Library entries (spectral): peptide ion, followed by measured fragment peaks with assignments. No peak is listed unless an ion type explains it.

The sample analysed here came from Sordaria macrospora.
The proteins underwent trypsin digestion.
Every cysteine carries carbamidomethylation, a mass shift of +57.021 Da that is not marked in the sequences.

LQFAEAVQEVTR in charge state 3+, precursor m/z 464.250
102.055;5 [E immonium]
120.081;15 [F immonium]
173.128;4 [internal VT-28]
175.119;18 [y1]
191.118;7 [internal FA-28]
201.087;9 [internal AE]
201.123;4 [internal VT]
219.113;12 [internal FA]
225.124;6 [b2-17]
242.149;20 [b2]
259.140;9 [y2-17]
272.123;9 [internal AEA]
276.166;18 [y2]
330.144;4 [internal FAE-18]
347.171;4 [internal QFA]
348.156;8 [internal FAE]
375.235;34 [y3]
389.219;6 [b3]
419.191;14 [internal FAEA]
460.254;6 [b4]
476.212;5 [internal QFAE]
486.269;9 [y4-18]
504.278;75 [y4]
571.286;6 [b5-18]
589.301;9 [b5]
614.328;38 [y5-18]
615.311;46 [y5-17]
632.336;100 [y5]
660.333;18 [b6]
731.405;7 [y6]
802.439;7 [y7]
931.477;5 [y8]
ID confidence: very high, 99%

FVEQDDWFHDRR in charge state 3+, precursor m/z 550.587
120.081;100 [F immonium]
159.091;4 [W immonium]
166.114;2 [y2(2+)]
175.119;19 [y1]
219.149;72 [a2]
247.144;13 [b2]
253.094;3 [internal HD]
313.209;7 [y2-18]
314.192;4 [y2-17]
331.220;31 [y2]
400.163;3 [internal FHD]
429.221;3 [y3-17]
516.244;16 [y7(2+)]
566.279;6 [y4-17]
573.755;7 [y8(2+)]
586.242;4 [internal DWFH]
629.275;4 [y9-17(2+)]
713.345;4 [y5-17]
916.449;59 [y6]
1274.566;14 [y9]
1385.597;38 [y10-18]
1403.605;78 [y10]
1485.657;3 [y11-17]
1502.673;29 [y11]
ID confidence: very high, 99%